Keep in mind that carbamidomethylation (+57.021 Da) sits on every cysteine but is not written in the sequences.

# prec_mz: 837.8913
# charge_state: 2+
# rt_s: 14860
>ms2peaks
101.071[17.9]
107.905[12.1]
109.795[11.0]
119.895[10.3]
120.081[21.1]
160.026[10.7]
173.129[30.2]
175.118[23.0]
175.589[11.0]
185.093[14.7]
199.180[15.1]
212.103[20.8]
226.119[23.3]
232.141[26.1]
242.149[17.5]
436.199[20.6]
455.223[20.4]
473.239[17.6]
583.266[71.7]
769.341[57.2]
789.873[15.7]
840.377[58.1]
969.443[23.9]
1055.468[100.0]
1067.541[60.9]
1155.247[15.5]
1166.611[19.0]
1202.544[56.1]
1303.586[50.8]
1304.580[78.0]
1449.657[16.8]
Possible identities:
1) (carb)-SLQTFSQAWFTCR 99%
Intensity explained: 67% | Source protein: Bone marrow proteoglycan (PRG2, P13727) | Precursor neutral mass: 1673.768 Da | Order not shown by the fragments: S1-Q3, S6-Q7, T11-C12
Identified fragments:
- immonium Q, 101.071
- immonium F, 120.081
- y1, 175.118
- b2-H2O, 226.119
- internal LQ, 242.149
- y3, 436.199
- b4-H2O, 455.223
- b4, 473.239
- y4, 583.266
- y5, 769.341
- y6, 840.377
- y8, 1055.468
- y9, 1202.544
- y10, 1303.586
- y10 isotope, 1304.580

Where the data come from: Sample species: Homo sapiens. Experimental condition: fraction: 08. Protease used: trypsin. Ions fragmented via HCD.